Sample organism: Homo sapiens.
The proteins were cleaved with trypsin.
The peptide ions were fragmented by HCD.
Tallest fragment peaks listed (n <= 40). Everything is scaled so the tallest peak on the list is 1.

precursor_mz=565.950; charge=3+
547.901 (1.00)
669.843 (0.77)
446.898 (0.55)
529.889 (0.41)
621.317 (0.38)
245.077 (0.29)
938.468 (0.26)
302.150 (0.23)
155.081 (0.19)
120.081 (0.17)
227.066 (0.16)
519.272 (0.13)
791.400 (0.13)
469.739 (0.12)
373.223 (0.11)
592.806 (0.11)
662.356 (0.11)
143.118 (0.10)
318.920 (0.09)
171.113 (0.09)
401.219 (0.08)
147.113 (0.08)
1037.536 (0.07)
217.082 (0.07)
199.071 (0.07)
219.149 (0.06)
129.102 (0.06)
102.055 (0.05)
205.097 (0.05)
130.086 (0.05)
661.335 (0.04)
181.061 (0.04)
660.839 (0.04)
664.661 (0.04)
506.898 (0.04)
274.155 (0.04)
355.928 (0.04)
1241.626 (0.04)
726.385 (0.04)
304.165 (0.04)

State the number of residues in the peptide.
Length: 15 residues.

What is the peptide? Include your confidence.
  EDLPGFVFESNRGTK (99%)

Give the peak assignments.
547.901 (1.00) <?>
669.843 (0.77) <y12++>
446.898 (0.55) <y12+++>
529.889 (0.41) <?>
621.317 (0.38) <y11++>
245.077 (0.29) <b2>
938.468 (0.26) <y8>
302.150 (0.23) <internal PGF>
155.081 (0.19) <internal PG>
120.081 (0.17) <imm F>
227.066 (0.16) <b2-H2O>
519.272 (0.13) <y9++>
791.400 (0.13) <y7>
469.739 (0.12) <y8++>
373.223 (0.11) <?>
592.806 (0.11) <y10++>
662.356 (0.11) <y6>
143.118 (0.10) <?>
318.920 (0.09) <?>
171.113 (0.09) <?>
401.219 (0.08) <internal PGFV>
147.113 (0.08) <y1>
1037.536 (0.07) <y9>
217.082 (0.07) <a2>
199.071 (0.07) <?>
219.149 (0.06) <?>
129.102 (0.06) <y1-H2O>
102.055 (0.05) <a1>
205.097 (0.05) <internal GF>
130.086 (0.05) <y1-NH3>
661.335 (0.04) <y12-NH3++>
181.061 (0.04) <?>
660.839 (0.04) <y12-H2O++>
664.661 (0.04) <?>
506.898 (0.04) <?>
274.155 (0.04) <?>
355.928 (0.04) <?>
1241.626 (0.04) <y11>
726.385 (0.04) <y13++>
304.165 (0.04) <internal GFV>